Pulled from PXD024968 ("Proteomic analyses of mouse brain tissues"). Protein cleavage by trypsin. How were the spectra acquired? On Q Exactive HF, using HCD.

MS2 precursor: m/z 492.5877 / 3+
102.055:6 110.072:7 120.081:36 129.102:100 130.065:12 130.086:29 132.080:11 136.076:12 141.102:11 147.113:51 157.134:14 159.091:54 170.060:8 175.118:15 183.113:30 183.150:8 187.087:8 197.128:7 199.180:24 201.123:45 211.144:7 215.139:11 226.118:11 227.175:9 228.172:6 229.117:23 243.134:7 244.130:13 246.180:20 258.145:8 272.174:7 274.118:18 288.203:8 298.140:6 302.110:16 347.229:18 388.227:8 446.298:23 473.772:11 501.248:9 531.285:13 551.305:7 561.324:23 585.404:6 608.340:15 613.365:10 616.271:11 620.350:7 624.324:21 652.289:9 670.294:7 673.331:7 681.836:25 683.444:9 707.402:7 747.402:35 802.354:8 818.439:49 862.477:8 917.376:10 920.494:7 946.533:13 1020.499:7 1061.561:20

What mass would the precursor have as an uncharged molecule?
It is 1474.741 Da, since (m/z − 1.00728) × 3 gives that value.

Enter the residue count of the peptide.
12 residues.

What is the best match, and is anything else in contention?
1) LDWDKAWDVTVK - 99%

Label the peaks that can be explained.
147.11 y1, 246.18 y2, 347.23 y3, 446.30 y4, 561.32 y5, 747.40 y6, 818.44 y7, 946.53 y8, 473.77 y8(2+), 1061.56 y9, 531.29 y9(2+), 624.32 y10(2+), 681.84 y11(2+), 229.12 b2, 129.10 y1-H2O, 130.09 y1-NH3, 228.17 y2-H2O, 215.14 y4-NH3(2+), 201.12 a2, 244.13 int. DK, 274.12 int. DW-CO, 302.11 int. DW, 501.25 int. WDKA, 159.09 W immonium